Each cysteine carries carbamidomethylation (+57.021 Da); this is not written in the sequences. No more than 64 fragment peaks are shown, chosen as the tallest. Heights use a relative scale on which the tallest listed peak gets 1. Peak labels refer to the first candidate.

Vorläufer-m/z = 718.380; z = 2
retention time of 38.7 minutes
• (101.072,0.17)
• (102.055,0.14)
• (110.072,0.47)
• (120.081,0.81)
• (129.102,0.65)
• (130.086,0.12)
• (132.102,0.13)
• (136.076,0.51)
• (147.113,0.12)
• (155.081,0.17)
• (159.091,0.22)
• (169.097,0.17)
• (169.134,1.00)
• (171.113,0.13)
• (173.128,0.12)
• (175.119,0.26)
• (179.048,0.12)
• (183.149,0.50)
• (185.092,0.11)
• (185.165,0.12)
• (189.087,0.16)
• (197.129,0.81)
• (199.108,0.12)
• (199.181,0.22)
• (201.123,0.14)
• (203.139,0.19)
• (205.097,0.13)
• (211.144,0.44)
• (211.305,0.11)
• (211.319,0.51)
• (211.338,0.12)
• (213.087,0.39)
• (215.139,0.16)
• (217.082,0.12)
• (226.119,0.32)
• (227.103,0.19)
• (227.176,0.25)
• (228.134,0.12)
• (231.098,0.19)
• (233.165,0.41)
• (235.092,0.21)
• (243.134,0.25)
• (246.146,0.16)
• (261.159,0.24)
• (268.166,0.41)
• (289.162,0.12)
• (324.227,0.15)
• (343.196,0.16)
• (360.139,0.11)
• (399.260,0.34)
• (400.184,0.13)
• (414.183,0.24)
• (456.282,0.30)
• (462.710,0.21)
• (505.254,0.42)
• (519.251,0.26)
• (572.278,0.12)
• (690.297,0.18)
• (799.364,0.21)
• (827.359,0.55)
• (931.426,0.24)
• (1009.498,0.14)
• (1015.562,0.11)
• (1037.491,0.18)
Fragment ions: 132.102 = y1, 203.139 = y2, 399.260 = y4, 205.097 = b2, 690.297 = b6, 827.359 = b7, 414.183 = b7++, 462.710 = b8++, 1037.491 = b9, 519.251 = b9++, 799.364 = a7, 1009.498 = a9, 268.166 = internal-PVA, 110.072 = Imm-H, 120.081 = Imm-F, 136.076 = Imm-Y
Leading candidate: FGAHNYHPLPVAL - high
Mods: none
Elemental formula: C69H98N18O16
Monoisotopic mass: 1434.7408 Da
Matched intensity: 30%
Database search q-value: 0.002
Cleavage: one end was not made by the enzyme
Stretches of unproven order: F1-G2, A3-Y6, P10-V11

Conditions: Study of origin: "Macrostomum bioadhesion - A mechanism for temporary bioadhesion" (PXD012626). The sample analysed here came from Macrostomum lignano. The proteins had been digested by trypsin. The instrument was Q Exactive, and the fragmentation method was HCD.